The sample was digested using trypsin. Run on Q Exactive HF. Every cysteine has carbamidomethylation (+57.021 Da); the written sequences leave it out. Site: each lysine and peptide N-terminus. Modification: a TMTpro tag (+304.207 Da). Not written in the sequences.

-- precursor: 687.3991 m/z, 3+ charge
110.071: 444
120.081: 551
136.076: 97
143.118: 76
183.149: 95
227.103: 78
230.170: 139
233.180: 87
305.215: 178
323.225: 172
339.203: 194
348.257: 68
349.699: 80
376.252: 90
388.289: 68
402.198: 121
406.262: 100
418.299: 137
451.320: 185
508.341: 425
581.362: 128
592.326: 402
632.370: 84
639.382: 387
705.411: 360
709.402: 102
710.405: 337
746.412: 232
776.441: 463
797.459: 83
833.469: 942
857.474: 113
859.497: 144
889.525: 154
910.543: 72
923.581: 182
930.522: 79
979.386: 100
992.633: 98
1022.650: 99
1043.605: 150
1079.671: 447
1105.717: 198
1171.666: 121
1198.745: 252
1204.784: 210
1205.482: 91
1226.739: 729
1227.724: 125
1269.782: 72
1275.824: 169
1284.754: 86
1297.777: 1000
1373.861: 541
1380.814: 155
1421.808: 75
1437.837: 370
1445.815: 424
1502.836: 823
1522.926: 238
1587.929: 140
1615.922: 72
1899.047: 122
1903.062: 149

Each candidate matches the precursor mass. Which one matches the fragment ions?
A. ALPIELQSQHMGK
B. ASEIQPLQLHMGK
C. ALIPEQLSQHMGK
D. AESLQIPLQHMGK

B, peptide ASEIQPLQLHMGK. b and y ions that find a matching peak: 7 for A, 15 for B, 7 for C and 12 for D.

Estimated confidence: 99%
Explained peaks: b5 833.469; y4 776.441; immonium H 110.071; y2 508.341; b3 592.326; y3 639.382; b4 705.411; IQP internal 339.203; y1 451.320; cleaved tag 305.215; y5 889.525; b7 1043.605; y8 1227.724; b8 1171.666; b1 376.252; b9 1284.754; b6 930.522; b10 1421.808; a1 348.257